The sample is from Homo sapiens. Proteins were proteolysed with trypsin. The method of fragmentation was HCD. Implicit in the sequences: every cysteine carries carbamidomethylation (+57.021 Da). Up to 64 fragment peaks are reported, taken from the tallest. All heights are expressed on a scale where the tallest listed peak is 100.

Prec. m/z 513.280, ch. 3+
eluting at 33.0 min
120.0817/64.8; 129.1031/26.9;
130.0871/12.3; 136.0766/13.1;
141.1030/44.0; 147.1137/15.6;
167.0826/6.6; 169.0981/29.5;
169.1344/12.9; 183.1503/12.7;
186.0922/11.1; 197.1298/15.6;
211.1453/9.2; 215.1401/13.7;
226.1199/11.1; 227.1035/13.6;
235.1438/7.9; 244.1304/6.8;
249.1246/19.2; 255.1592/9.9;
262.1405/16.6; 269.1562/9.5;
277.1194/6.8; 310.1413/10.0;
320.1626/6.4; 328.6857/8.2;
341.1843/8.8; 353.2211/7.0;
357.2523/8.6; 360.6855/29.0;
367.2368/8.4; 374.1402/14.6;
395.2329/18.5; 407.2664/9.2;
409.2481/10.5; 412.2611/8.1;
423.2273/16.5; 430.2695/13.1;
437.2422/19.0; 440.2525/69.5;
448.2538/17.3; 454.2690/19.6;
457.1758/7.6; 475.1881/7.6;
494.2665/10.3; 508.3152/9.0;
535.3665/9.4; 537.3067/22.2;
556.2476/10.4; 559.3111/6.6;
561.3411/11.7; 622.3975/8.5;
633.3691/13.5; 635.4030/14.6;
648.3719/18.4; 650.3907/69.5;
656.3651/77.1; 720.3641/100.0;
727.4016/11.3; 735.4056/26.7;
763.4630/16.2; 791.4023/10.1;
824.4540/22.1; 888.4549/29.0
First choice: DKPVPLPAPEM[+15.9949]TVK
Estimated confidence: 0.90
Chemical formula: C69H116N16O21S; Cleavages seen: 9 of 13; Source protein: Bromodomain-containing protein 8 (BRD8, Q9H0E9); Residues: 468-481; Organism: Homo sapiens; Neutral mass: 1536.818 Da; Residues whose order the peaks leave open: D1-K2, P9-E10, M11-V13
Ions assigned: 720.3641 = y(6), 656.3651 = y(6)-CH4SO, 440.2525 = b(4), 650.3907 = b(6), 888.4549 = y(8), 360.6855 = y(6)++, 129.1031 = y(1)-H2O, 537.3067 = b(5), 824.4540 = y(8)-CH4SO, 423.2273 = b(4)-NH3, 147.1137 = y(1), 374.1402 = int. PEM[+15.9949], 227.1035 = b(2)-NH3, 633.3691 = b(6)-NH3, 430.2695 = y(4)-CH4SO, 130.0871 = y(1)-NH3, 727.4016 = y(7)-CH4SO, 226.1199 = b(2)-H2O, 494.2665 = y(4), 791.4023 = y(7), 269.1562 = b(5)++, 407.2664 = int. PVPL, 341.1843 = b(3), 622.3975 = a(6), 328.6857 = y(6)-CH4SO++, 412.2611 = a(4), 475.1881 = int. PEM[+15.9949]T, 244.1304 = b(2), 559.3111 = y(5)-CH4SO